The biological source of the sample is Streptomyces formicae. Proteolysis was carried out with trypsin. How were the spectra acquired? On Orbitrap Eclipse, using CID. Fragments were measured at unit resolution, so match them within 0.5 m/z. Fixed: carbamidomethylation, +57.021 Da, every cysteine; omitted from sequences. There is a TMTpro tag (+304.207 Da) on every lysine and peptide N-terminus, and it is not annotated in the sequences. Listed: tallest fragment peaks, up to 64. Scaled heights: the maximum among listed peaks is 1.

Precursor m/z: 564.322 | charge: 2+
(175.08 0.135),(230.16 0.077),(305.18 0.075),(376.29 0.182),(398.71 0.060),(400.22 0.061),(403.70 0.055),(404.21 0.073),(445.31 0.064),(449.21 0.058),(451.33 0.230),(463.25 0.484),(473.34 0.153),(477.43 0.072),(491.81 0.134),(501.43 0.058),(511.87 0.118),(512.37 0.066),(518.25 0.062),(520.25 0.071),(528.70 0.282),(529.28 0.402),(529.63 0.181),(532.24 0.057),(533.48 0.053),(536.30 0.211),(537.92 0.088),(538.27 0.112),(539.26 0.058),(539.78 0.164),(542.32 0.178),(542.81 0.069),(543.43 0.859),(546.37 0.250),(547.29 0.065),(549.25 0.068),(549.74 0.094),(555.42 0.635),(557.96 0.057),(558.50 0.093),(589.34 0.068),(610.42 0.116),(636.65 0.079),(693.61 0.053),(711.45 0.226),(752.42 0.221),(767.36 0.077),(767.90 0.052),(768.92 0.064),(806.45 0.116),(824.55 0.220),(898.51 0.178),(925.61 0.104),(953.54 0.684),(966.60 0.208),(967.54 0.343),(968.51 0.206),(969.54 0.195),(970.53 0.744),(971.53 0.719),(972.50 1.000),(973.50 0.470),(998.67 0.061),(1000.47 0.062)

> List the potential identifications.
AYATLER, very strong

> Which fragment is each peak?
175.08 (y1), 376.29 (b1), 400.22 (y3-NH3), 518.25 (y4), 555.42 (precursor-H2O 2+), 589.34 (y5), 610.42 (b3), 711.45 (b4), 752.42 (y6), 806.45 (b5-H2O), 824.55 (b5), 925.61 (a6), 953.54 (b6)